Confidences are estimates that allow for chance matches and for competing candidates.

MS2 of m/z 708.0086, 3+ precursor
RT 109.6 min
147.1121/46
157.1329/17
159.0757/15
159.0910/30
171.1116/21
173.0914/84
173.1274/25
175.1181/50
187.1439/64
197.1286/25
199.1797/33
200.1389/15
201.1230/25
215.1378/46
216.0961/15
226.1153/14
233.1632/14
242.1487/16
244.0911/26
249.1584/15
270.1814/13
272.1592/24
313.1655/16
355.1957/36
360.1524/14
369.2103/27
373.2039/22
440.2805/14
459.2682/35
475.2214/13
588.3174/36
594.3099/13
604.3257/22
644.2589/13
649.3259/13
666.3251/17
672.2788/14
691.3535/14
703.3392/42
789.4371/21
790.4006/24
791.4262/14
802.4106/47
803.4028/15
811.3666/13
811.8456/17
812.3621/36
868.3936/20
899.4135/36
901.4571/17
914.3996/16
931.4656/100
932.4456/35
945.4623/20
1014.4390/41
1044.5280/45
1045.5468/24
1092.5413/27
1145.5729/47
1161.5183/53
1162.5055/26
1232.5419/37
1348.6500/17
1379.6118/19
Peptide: TALTIGADFAFDSYGDW[Oxidation]KK, probability 75%; else another sequence or form, probability 25%
Labelled peaks:
ion	m/z
y1+	147.1121
imm. W	159.0910
b2+	173.0914
int IGA	242.1487
int GAD	244.0911
int TIG	272.1592
b4-H2O+	369.2103
y3-H2O+	459.2682
y5+	649.3259
y14++	811.8456
y15++	868.3936
y7+	899.4135
y8+	1014.4390
y9+	1161.5183
y10+	1232.5419
y11+	1379.6118

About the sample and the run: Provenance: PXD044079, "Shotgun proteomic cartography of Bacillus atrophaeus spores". Derived from Bacillus atrophaeus ATCC 9372. Spore proteins briefly migrated on SDS-PAGE, excised as a single band, trypsin digested, and analysed by LC-MS/MS on a Q Exactive HF. The protein sample was treated with trypsin for digestion. Measured on Q Exactive HF.